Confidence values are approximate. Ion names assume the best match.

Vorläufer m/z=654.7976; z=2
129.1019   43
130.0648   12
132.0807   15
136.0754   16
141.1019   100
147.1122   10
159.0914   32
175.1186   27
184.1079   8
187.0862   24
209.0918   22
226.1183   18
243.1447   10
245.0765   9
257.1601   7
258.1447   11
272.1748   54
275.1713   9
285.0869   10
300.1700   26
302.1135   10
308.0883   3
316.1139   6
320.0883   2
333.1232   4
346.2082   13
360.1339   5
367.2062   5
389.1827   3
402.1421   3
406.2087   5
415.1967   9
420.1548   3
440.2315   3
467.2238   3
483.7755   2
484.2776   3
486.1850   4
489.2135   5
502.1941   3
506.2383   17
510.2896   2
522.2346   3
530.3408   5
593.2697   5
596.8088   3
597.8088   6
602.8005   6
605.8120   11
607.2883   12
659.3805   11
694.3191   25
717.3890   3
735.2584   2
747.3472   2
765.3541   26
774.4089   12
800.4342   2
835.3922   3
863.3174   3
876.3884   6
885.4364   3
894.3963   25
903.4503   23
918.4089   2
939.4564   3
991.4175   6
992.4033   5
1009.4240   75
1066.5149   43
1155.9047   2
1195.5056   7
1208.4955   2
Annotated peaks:
147.1122 y1 +K
275.1713 y2 +Q
346.2082 y3 +A
506.2383 y4 +C(+57.02)
607.2883 y5 +T
694.3191 y6 +S
765.3541 y7 +A
894.3963 y8 +E
1009.4240 y9 +D
1195.5056 y10 +W
300.1700 b2 +LW
415.1967 b3 +D
129.1019 y1-18
257.1601 y2-18
258.1447 y2-17
489.2135 y4-17
747.3472 y7-18
876.3884 y8-18
991.4175 y9-18
992.4033 y9-17
272.1748 a2
245.0765 internal DE
302.1135 internal WD
316.1139 internal DEA
333.1232 internal TC(+57.02)A
360.1339 internal C(+57.02)AQ
420.1548 internal ASTC(+57.02)
502.1941 internal WDEA
159.0914 imm. W
Assignment: LWDEASTC(+57.02)AQK [secure, 99%]
Modifications: carbamidomethylation on C8; Formula: C55H85N15O20S; Monoisotopic mass: 1307.5816 Da; Precursor error: -0.7 ppm; Backbone bonds with an ion: 10 of 10; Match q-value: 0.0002; Order taken from the database: none

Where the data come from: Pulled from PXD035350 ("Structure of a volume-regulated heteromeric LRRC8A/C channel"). The study covers Homo sapiens and Mus musculus. The protease used was trypsin. Mass spectrometer: Orbitrap Exploris 480.